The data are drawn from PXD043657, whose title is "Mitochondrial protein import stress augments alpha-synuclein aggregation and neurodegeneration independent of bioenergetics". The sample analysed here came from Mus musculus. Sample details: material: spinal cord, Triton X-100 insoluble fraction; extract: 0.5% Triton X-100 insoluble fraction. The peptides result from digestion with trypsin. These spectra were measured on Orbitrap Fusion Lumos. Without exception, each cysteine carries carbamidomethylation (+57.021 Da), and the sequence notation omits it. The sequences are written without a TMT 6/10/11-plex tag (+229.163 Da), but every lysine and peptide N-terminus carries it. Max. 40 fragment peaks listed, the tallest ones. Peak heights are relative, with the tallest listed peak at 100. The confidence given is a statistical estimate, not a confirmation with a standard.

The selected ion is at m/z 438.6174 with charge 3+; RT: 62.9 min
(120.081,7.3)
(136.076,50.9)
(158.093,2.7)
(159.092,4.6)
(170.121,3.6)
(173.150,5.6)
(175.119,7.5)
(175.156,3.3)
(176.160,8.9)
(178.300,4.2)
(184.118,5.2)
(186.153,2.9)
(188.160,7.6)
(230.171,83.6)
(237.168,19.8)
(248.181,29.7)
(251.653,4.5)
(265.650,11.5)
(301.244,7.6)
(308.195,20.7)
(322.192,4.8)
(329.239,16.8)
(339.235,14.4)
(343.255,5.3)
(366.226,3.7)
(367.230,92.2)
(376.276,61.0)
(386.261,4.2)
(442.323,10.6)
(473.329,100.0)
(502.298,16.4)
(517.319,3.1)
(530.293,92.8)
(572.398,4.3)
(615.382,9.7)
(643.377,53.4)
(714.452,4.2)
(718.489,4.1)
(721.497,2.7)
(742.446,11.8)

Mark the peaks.
376.276 is y1+ +K; 473.329 is y2+ +P; 237.168 is y2++; 572.398 is y3+ +V; 367.230 is b1+ +H; 184.118 is b1++; 530.293 is b2+ +Y; 265.650 is b2++; 643.377 is b3+ +L; 322.192 is b3++; 742.446 is b4+ +V; 339.235 is a1+; 502.298 is a2+; 615.382 is a3+; 714.452 is a4+; 136.076 is imm Y; 230.171 is cleaved tag

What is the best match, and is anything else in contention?
  HYLVVPK - 0.95

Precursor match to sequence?
Computed m/z 438.6164, giving +2.3 ppm error.

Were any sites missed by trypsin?
No.

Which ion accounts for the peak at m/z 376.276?
The ion observed at m/z 376.276 is y1+. It represents the last residue (K), charge 1+.

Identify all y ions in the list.
y1, y2 and y3.